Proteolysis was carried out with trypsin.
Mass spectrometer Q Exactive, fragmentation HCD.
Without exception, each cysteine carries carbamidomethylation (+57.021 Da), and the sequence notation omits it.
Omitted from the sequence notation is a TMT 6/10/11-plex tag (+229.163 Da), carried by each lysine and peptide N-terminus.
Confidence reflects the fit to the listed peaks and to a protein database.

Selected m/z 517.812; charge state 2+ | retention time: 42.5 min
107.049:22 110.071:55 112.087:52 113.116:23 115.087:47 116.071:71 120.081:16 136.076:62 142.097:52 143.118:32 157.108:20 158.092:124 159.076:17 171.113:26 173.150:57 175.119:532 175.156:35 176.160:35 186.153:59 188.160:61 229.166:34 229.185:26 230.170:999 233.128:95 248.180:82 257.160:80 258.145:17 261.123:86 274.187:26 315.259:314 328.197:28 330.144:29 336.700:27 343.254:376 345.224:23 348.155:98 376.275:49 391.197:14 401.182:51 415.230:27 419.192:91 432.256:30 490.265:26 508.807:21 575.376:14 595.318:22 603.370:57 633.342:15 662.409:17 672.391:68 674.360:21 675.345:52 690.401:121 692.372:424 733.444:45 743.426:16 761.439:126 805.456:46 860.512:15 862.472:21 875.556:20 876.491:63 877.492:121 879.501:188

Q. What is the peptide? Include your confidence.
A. {"LPYSAVR": 0.99}

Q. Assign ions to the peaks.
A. 112.087 (imm. R-NH3), 136.076 (imm. Y), 143.118 (internal AV-CO), 157.108 (y1-H2O+), 158.092 (y1-NH3+), 159.076 (internal SA), 171.113 (internal AV), 175.119 (y1+), 230.170 (whole tag), 233.128 (internal PY-CO), 257.160 (y2-NH3+), 258.145 (internal SAV), 261.123 (internal PY), 274.187 (y2+), 315.259 (a1+), 328.197 (y3-NH3+), 330.144 (internal PYS-H2O), 343.254 (b1+), 345.224 (y3+), 348.155 (internal PYS), 415.230 (y4-NH3+), 419.192 (internal PYSA), 432.256 (y4+), 508.807 (p-H2O++), 575.376 (a3+), 595.318 (y5+), 603.370 (b3+), 662.409 (a4+), 672.391 (b4-H2O+), 674.360 (y6-H2O+), 675.345 (y6-NH3+), 690.401 (b4+), 692.372 (y6+), 733.444 (a5+), 743.426 (b5-H2O+), 761.439 (b5+), 860.512 (b6+)